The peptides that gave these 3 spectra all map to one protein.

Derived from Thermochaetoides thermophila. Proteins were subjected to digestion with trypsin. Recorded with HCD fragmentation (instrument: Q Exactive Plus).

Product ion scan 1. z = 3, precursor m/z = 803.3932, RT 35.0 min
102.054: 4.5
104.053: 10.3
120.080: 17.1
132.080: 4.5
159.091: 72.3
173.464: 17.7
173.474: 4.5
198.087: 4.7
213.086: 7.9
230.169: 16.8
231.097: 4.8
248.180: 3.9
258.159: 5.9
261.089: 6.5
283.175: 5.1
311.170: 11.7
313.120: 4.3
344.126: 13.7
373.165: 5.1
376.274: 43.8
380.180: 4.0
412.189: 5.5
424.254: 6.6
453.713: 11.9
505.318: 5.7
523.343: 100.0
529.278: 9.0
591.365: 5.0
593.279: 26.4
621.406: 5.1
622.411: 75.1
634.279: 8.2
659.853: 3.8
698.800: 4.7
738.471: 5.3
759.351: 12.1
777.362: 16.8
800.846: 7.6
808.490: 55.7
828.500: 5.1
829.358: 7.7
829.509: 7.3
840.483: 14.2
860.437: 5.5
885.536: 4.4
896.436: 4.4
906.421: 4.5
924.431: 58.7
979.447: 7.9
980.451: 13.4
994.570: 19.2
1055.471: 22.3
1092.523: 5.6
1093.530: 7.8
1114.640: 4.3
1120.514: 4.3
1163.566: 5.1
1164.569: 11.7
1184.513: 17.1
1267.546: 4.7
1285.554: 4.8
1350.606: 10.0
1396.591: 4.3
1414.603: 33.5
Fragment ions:
mz,ion
376.27,y1
523.34,y2
622.41,y3
808.49,y4
994.57,y5
593.28,b3
777.36,b5
924.43,b6
1055.47,b7
1184.51,b8
1285.55,b9
1414.60,b10
529.28,b3-CH4SO
759.35,b5-H2O
860.44,b6-CH4SO
906.42,b6-H2O
1120.51,b8-CH4SO
1267.55,b9-H2O
1350.61,b10-CH4SO
1396.59,b10-H2O
896.44,a6
213.09,int(DP)
231.10,int(ET)
261.09,int(ME)
373.17,int(WW)
102.05,imm(E)
104.05,imm(M)
120.08,imm(F)
159.09,imm(W)
230.17,intact tag
Call: (+229.16)-TM(+15.99)DPSFMETEWWVFK(+229.16), probability 0.99

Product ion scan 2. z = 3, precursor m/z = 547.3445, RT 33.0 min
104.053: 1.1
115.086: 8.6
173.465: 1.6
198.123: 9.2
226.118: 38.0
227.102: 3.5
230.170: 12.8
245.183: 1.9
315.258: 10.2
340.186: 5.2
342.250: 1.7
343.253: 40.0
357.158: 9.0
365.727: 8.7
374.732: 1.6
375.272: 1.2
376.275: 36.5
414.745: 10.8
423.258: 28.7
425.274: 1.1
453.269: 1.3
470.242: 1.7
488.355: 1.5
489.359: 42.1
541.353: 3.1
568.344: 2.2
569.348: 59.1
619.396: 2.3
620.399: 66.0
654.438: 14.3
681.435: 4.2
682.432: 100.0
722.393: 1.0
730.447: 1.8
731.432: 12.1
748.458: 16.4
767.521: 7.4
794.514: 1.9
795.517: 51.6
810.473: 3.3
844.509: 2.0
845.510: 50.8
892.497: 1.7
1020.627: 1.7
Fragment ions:
mz,ion
376.28,y1
489.36,y2
245.18,y2++
620.40,y3
748.46,y4
374.73,y4++
845.51,y5
423.26,y5++
343.25,b1
569.35,b3
682.43,b4
795.52,b5
1020.63,b7
730.45,y4-H2O
731.43,y4-NH3
414.75,y5-NH3++
315.26,a1
541.35,a3
654.44,a4
767.52,a5
198.12,int(PQ-CO)
226.12,int(PQ)
227.10,int(PE)
340.19,int(PEI)
357.16,int(PQM)
453.27,int(PEII)
470.24,int(IPQM)
104.05,imm(M)
230.17,intact tag
Call: (+229.16)-IPEIIPQMLK(+229.16), probability 0.99

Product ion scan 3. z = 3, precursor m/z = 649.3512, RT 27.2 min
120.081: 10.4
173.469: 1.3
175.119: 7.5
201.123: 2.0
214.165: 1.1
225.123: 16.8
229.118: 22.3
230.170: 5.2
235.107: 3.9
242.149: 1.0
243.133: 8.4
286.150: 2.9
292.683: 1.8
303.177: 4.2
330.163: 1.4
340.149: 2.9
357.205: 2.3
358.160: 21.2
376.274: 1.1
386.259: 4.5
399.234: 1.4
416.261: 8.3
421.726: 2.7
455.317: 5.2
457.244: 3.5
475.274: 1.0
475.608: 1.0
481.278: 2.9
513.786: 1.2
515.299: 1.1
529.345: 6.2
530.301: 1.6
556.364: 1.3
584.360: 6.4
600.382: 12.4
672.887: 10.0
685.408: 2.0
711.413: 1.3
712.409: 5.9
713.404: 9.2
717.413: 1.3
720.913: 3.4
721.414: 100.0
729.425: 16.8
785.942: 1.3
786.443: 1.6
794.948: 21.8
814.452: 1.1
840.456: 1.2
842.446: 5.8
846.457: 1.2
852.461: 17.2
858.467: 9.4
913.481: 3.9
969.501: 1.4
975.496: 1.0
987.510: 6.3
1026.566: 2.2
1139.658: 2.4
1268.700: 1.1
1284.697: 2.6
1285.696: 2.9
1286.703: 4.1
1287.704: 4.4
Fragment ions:
mz,ion
175.12,y1
303.18,y2
416.26,y3
529.35,y4
600.38,y5
729.43,y6
858.47,y7
987.51,y8
672.89,y9++
721.41,y10++
794.95,y11++
530.30,y11+++
852.46,y12++
243.13,b2
358.16,b3
286.15,y2-NH3
399.23,y3-NH3
711.41,y6-H2O
840.46,y7-H2O
969.50,y8-H2O
785.94,y11-H2O++
225.12,b2-H2O
340.15,b3-H2O
330.16,a3
201.12,int(ID-CO)
229.12,int(ID)
242.15,int(IQ)
455.32,int(PK(+229.16))
584.36,int(PK(+229.16)E)
713.40,int(PK(+229.16)EE)
717.41,int(DFPK(+229.16))
842.45,int(PK(+229.16)EEE)
913.48,int(PK(+229.16)EEEA)
120.08,imm(F)
230.17,intact tag
786.44,y11-H2O++ isotope
Call: (+42.01)-SIDFPK(+229.16)EEEAIIQR, probability 0.99

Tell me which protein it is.
Isoleucine--tRNA ligase, cytoplasmic (CTHT_0007350, G0RYN8, Chaetomium thermophilum).